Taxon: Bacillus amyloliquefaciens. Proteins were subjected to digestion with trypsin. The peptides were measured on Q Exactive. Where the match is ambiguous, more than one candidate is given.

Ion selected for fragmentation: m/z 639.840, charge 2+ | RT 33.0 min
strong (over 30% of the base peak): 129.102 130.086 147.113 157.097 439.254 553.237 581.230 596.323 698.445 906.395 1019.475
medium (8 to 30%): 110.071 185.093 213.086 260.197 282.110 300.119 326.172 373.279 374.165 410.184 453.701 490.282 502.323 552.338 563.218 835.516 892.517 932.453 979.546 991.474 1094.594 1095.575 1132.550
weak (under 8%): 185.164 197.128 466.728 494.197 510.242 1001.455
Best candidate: SPDSGHPVELIK [99%]
Elemental formula: C56H91N15O19 | Theoretical neutral mass: 1277.6616 Da | Backbone bonds with an ion: 9 of 11 | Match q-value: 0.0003 | Order taken from the database: G5-H6, P7-V8
Matched peaks:
* 110.071 = H immonium
* 129.102 = y1-H2O
* 130.086 = y1-NH3
* 147.113 = y1
* 157.097 = a2
* 185.093 = b2
* 197.128 = internal PV
* 213.086 = internal PD
* 260.197 = y2
* 282.110 = b3-H2O
* 300.119 = b3
* 326.172 = internal PVE
* 373.279 = y3
* 439.254 = internal PVEL
* 453.701 = b9^2
* 490.282 = y9^2
* 494.197 = internal PDSGH
* 502.323 = y4
* 510.242 = b10^2
* 552.338 = internal PVELI
* 553.237 = a6
* 563.218 = b6-H2O
* 581.230 = b6
* 596.323 = y11^2
* 698.445 = y6
* 892.517 = y8
* 906.395 = b9
* 979.546 = y9
* 1019.475 = b10
* 1094.594 = y10
* 1132.550 = b11